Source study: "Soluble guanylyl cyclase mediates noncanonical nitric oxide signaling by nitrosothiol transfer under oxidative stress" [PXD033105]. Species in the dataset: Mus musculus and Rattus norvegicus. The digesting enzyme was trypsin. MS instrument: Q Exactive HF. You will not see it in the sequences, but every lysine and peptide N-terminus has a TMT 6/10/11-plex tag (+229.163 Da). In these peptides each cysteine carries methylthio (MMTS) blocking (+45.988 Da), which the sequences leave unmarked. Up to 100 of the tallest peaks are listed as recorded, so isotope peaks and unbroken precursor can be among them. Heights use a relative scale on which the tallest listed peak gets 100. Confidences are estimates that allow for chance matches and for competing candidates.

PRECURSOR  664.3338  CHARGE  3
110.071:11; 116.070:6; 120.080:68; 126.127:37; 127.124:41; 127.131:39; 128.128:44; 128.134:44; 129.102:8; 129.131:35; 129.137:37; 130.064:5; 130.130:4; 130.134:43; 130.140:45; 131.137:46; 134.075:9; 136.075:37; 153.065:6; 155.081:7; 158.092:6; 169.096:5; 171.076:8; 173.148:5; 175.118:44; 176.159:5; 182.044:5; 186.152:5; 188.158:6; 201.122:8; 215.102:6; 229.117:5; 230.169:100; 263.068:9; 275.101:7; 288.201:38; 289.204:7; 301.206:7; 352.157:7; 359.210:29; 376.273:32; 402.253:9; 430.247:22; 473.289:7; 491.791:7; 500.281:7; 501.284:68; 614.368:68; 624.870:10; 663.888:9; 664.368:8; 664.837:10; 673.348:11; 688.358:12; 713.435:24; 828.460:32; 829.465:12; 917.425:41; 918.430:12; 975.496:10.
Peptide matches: {"EAALVDM[Oxidation]VNDGVEDLR": "99%"}
Modified residues: oxidation on M7
Chemical formula: C80[13C]4H140N21[15N]O31S
Theoretical neutral mass: 1989.9880 Da
Error: -4.2 ppm
Order not shown by the fragments: N9-D10, G11-D14
Peaks accounted for:
- 126.127: reporter ion
- 127.124: reporter ion
- 127.131: reporter ion
- 128.128: reporter ion
- 128.134: reporter ion
- 129.131: reporter ion
- 129.137: reporter ion
- 130.130: reporter ion
- 130.134: reporter ion
- 130.140: reporter ion
- 131.137: reporter ion
- 158.092: y1-NH3
- 175.118: y1
- 201.122: internal VE-CO
- 215.102: internal VD
- 229.117: internal VE
- 230.169: intact tag
- 263.068: internal DM[Oxidation]
- 288.201: y2
- 289.204: y2 13C
- 359.210: b1
- 402.253: a2
- 430.247: b2
- 473.289: a3
- 501.284: b3
- 614.368: b4
- 688.358: y6
- 713.435: b5
- 828.460: b6
- 829.465: b6 13C
- 917.425: y8
- 918.430: y8 13C
- 975.496: b7